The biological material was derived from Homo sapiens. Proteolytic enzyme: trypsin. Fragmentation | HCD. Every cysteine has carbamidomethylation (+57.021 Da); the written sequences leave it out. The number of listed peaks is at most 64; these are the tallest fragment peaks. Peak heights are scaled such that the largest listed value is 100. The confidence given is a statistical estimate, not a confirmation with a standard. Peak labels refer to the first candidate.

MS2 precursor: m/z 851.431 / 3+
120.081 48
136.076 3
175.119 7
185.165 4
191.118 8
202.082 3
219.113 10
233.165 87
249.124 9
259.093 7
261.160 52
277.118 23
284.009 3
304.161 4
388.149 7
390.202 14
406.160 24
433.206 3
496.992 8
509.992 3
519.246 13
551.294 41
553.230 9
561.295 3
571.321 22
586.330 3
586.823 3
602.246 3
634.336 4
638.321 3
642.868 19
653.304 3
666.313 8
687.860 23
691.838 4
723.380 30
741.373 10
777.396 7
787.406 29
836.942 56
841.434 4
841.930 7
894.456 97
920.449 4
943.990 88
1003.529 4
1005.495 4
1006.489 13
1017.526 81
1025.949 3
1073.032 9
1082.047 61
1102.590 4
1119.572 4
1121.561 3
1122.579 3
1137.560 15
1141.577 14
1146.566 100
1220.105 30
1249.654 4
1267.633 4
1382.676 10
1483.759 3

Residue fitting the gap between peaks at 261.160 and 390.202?
The residue matching the gap of 129.042 is glutamate (E), residue mass 129.043.

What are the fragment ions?
y1 175.119; y4 551.294; y9 1121.561; y11++ 687.860; y12++ 723.380; y13++ 787.406; y14++ 836.942; y15++ 894.456; y17++ 1017.526; y18++ 1082.047; y19++ 1146.566; y20++ 1220.105; b2 261.160; b3 390.202; b4 519.246; b5 666.313; b16++ 943.990; y18-H2O++ 1073.032; y19-H2O++ 1137.560; a2 233.165; a5 638.321; int(FE-CO) 249.124; int(EE) 259.093; int(FE) 277.118; int(FEE-H2O) 388.149; int(FEE) 406.160; int(FEEF) 553.230; Imm-F 120.081

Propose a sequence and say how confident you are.
IFEEFVDVQAPREVNIDFQTR
Probability: 0.99

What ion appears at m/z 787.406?
m/z 787.406 is y13++: the last 13 residues (QAPREVNIDFQTR), charge 2+.

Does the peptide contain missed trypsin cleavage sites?
Missed after R12; count 1.

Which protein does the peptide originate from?
Regulator of G-protein signaling 8 (RGS8, P57771), residues 108 to 128.

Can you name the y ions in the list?
y1, y4, y9, y11, y12, y13, y14, y15, y17, y18, y19 and y20.